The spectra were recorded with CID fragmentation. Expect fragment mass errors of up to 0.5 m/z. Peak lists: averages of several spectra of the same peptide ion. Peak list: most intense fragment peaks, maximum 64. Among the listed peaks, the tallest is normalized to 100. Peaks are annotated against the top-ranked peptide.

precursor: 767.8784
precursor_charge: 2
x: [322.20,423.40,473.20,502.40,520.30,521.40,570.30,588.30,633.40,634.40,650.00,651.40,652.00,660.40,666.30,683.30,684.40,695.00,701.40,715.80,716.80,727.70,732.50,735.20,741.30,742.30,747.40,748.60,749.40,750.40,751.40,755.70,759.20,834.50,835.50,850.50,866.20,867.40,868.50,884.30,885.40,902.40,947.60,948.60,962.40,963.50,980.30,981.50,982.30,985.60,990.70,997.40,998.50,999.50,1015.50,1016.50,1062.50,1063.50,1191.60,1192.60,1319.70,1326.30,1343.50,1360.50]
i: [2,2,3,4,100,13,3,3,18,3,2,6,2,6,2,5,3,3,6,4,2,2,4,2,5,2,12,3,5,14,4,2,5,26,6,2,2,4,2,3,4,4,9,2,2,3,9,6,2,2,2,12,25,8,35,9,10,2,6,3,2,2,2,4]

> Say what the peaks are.
520.30,y(4)
1015.50,b(9)
834.50,y(7)
998.50,b(9)-NH3
633.40,y(5)
521.40,y(4) M+1
747.40,y(6)
997.40,b(9)-H2O
1062.50,y(9)
1016.50,b(9) M+1
947.60,y(8)
999.50,b(9)-NH3 M+1
1191.60,y(10)
701.40,b(6)
835.50,y(7) M+1
660.40,y(11)++
683.30,b(6)-H2O
902.40,b(8)
885.40,b(8)-NH3
502.40,y(4)-H2O
884.30,b(8)-H2O
473.20,b(4)
634.40,y(5) M+1
570.30,b(5)-H2O
1192.60,y(10) M+1
588.30,b(5)
748.60,y(6) M+1
948.60,y(8) M+1
423.40,y(3)
1063.50,y(9) M+1
1319.70,y(11)
322.20,y(2)

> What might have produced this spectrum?
TNQEDLSNLPTFR - confident, 99%

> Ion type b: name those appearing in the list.
b4, b5, b6, b8 and b9.